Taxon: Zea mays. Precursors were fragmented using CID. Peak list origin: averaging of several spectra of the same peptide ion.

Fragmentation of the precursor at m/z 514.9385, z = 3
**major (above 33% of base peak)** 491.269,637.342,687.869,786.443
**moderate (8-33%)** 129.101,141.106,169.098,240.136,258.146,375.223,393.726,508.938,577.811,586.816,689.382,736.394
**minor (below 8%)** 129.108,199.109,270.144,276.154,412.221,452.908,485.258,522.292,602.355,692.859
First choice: APTTEEKPSGAVVEK (prob. 0.99)
PTMs: none | Chemical formula: C66H111N17O25 | Calculated mass: 1541.7937 Da | Intensity explained: 93% | Cleavages seen: 10 of 14 | Residues the ladder does not order: E6-K7, G10-V12, E14-K15
Fragment matches: [(276.154, "y2"), (375.223, "y3"), (602.355, "y6"), (689.382, "y7"), (786.443, "y8"), (393.726, "y8(2+)"), (522.292, "y10(2+)"), (586.816, "y11(2+)"), (637.342, "y12(2+)"), (687.869, "y13(2+)"), (736.394, "y14(2+)"), (491.269, "y14(3+)"), (169.098, "b2"), (270.144, "b3"), (129.101, "y1-18"), (258.146, "y2-18"), (577.811, "y11-18(2+)"), (141.106, "a2"), (508.938, "p-18(3+)"), (199.109, "int PT"), (412.221, "int PSGAV")]